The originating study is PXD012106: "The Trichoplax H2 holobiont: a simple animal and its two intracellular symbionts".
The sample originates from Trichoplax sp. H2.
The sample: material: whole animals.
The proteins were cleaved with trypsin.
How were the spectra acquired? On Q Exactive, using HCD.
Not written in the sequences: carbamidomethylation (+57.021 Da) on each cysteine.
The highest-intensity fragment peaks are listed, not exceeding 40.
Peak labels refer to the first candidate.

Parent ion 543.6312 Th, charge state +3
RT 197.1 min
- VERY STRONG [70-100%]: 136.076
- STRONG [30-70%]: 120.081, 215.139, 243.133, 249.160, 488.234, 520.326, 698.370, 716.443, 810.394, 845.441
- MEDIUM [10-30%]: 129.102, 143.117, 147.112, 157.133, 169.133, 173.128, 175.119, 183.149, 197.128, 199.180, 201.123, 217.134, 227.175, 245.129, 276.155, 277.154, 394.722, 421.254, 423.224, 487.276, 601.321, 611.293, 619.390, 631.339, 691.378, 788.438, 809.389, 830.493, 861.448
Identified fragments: 175.119 (y1 +R), 421.254 (y3 +VF), 520.326 (y4 +V), 619.390 (y5 +V), 716.443 (y6 +P), 830.493 (y7 +N), 120.081 (immonium F)
Leading candidate: LQQENSVNPVVVFR
Confidence: probable
Competing matches: n/a
Chemical formula: C72H117N21O22
Calculated mass: 1627.8682 Da
Precursor error: +2.2 ppm
Intensity explained: 20%
Bond coverage: 6 of 13
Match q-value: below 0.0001
From protein: Pyridoxal-dependent decarboxylase domain-containing protein 1 (TRIADDRAFT_53620, B3RPQ2)
Observed mass: 1627.872 Da